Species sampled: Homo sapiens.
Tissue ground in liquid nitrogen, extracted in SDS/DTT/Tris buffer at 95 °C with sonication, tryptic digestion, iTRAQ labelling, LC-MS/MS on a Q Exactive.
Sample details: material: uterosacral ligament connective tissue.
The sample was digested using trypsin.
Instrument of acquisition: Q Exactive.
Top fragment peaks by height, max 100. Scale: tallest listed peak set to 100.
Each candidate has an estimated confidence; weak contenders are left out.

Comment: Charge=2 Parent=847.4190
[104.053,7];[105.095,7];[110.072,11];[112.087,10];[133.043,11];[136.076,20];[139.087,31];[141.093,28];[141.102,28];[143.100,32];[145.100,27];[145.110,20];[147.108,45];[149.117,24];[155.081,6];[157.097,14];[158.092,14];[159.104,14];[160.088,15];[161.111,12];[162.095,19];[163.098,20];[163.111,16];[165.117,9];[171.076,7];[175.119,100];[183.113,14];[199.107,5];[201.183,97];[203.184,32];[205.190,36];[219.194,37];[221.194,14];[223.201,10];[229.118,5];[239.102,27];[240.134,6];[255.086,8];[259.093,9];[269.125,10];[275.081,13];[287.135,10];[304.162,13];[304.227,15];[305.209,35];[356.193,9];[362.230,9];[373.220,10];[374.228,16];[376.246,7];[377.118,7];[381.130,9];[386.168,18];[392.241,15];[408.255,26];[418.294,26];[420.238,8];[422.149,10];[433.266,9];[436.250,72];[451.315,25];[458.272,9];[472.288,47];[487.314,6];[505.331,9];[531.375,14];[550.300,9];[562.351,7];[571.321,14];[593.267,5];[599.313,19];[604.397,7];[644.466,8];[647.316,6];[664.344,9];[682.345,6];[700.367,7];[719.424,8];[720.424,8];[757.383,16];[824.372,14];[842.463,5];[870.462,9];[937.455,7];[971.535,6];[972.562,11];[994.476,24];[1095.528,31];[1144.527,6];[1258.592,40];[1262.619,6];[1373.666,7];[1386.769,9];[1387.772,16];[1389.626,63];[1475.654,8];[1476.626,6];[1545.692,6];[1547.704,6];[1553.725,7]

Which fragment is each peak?
- 175.12: y1
- 304.16: y2
- 550.30: y4
- 664.34: y5
- 824.37: y6
- 937.46: y7
- 994.48: y8
- 1095.53: y9
- 1258.59: y10
- 436.25: b1
- 599.31: b2
- 700.37: b3
- 757.38: b4
- 870.46: b5
- 1144.53: b7
- 158.09: y1-NH3
- 287.14: y2-NH3
- 647.32: y5-NH3
- 682.35: b3-H2O
- 1373.67: b9-NH3
- 408.26: a1
- 571.32: a2
- 422.15: internal C(cam)NF
- 104.05: immonium M
- 112.09: immonium R-NH3
- 133.04: immonium C(cam)
- 136.08: immonium Y

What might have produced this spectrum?
1) (itraq8)-MYTGLC(cam)NFVER (99%)

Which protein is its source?
Metalloproteinase inhibitor 3 (TIMP3, P35625), residues 113 to 123.

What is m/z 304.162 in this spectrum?
The identity of the m/z 304.162 peak is y2: the last 2 residues (ER), charge 1+.

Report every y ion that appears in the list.
y1, y2, y4, y5, y6, y7, y8, y9 and y10.

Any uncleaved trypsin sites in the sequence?
No site was missed.